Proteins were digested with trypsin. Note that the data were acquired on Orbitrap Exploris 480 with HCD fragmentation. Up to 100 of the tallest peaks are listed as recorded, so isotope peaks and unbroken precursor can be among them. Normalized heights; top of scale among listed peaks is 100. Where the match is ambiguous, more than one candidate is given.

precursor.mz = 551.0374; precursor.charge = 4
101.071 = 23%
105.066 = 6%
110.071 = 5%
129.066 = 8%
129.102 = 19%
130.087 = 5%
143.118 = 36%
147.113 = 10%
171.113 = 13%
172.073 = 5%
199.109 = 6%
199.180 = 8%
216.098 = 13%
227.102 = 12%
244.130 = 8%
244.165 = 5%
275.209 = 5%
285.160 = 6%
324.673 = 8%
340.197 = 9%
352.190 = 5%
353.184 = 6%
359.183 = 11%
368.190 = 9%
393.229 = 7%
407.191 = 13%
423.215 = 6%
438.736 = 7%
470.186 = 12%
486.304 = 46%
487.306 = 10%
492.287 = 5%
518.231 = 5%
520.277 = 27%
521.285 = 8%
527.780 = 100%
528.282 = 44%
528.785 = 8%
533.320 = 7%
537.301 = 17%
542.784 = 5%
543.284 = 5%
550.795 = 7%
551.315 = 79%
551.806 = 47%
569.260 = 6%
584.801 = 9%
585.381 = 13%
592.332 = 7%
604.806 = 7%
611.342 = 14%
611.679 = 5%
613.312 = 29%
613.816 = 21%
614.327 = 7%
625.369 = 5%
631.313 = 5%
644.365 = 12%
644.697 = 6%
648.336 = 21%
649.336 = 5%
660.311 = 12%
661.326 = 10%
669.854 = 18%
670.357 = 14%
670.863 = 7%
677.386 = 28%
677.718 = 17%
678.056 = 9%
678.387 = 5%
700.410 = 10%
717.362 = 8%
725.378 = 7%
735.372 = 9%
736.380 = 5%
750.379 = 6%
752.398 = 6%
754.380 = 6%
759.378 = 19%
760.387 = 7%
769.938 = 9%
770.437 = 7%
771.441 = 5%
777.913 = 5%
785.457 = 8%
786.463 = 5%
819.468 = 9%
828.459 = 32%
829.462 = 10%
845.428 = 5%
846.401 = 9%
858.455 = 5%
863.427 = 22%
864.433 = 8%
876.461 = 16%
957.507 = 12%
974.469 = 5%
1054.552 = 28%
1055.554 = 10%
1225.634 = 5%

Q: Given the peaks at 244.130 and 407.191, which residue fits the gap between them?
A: For a gap of 163.061, the match is tyrosine (Y), with residue mass 163.063.

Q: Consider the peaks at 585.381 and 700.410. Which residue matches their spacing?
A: The difference is 115.029, which corresponds to aspartate (D), residue mass 115.027.

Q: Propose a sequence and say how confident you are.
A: KDYLQSQIGNPEGADVPNKK 99%

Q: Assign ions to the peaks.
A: 527.78 (y10^2); 486.30 (y4); 528.28 (y10^2+i); 143.12 (IG-CO internal); 828.46 (y8); 613.31 (y12^2); 1054.55 (y10); 520.28 (b4); 101.07 (immonium Q); 863.43 (b7); 613.82 (y12^2+i); 648.34 (b5); 129.10 (y1-H2O); 669.85 (y13^2); 670.36 (y13^2+i); 407.19 (b3); 216.10 (QS internal); 585.38 (y5); 171.11 (IG internal); 470.19 (PEGAD internal); 957.51 (y9); 227.10 (b2-NH3); 359.18 (b6-H2O^2); 829.46 (y8+i); 147.11 (y1); 700.41 (y6); 1055.55 (y10+i); 487.31 (y4+i); 735.37 (b6); 584.80 (y11^2); 340.20 (PNK internal); 846.40 (b7-NH3); 368.19 (b6^2); 324.67 (b5^2); 528.79 (y10^2+2i); 717.36 (b6-H2O); 244.13 (b2); 129.07 (GA internal); 521.29 (b4+i); 864.43 (b7+i); 604.81 (y12-NH3^2); 725.38 (y14-NH3^2); 670.86 (y13^2+2i); 423.22 (b7-H2O^2); 569.26 (PEGADV internal); 130.09 (y1-NH3); 352.19 (y10^3); 631.31 (b5-NH3); 172.07 (GN internal); 1225.63 (y12); 275.21 (y2); 736.38 (b6+i); 649.34 (b5+i); 845.43 (b7-H2O)